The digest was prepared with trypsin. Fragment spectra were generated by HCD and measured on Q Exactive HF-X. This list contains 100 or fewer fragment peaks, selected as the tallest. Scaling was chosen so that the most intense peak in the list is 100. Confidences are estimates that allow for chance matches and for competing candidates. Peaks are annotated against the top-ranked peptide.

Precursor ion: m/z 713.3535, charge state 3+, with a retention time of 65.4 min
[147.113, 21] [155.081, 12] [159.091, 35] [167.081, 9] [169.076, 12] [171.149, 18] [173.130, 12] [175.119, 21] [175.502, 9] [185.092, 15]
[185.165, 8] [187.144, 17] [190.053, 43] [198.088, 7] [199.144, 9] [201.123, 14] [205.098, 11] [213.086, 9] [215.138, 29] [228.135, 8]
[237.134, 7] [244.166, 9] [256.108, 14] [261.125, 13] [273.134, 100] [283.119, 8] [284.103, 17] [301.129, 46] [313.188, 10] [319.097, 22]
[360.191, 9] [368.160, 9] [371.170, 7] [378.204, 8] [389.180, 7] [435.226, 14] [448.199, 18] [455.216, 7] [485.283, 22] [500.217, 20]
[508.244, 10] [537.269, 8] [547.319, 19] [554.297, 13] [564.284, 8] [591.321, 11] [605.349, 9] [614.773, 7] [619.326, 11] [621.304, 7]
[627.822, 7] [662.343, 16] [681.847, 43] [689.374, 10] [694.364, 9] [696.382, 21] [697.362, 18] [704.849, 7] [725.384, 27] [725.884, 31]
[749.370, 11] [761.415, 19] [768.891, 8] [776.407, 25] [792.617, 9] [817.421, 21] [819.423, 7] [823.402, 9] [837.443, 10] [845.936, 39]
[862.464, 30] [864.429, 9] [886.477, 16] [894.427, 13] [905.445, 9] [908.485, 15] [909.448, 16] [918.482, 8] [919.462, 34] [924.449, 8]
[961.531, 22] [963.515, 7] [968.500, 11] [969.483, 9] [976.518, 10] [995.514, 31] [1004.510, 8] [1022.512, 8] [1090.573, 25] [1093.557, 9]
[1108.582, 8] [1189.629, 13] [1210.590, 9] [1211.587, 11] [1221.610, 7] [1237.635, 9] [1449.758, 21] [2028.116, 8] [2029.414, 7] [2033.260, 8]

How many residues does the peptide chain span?
It has 19 residues.

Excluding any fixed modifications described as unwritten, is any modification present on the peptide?
No, none to report.

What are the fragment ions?
- y1, 147.113
- y5, 547.319
- y6, 662.343
- y7, 761.415
- y8, 862.464
- y9, 961.531
- y10, 1090.573
- y13, 1449.758
- y13²⁺, 725.384
- y14²⁺, 768.891
- y15²⁺, 817.421
- y16²⁺, 845.936
- y17²⁺, 919.462
- b2, 301.129
- b3, 448.199
- b2-H2O, 283.119
- b2-NH3, 284.103
- a2, 273.134
- int. PYV, 360.191
- int. FGPS, 389.180
- immonium W, 159.091
- y13²⁺ M+1, 725.884

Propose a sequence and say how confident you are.
NWFGPSPYVEVTVDGQSKK
Posterior probability: 99%

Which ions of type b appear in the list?
b2 and b3.

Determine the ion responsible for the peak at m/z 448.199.
What appears at m/z 448.199 is b3, namely the first 3 residues (NWF), charge 1+.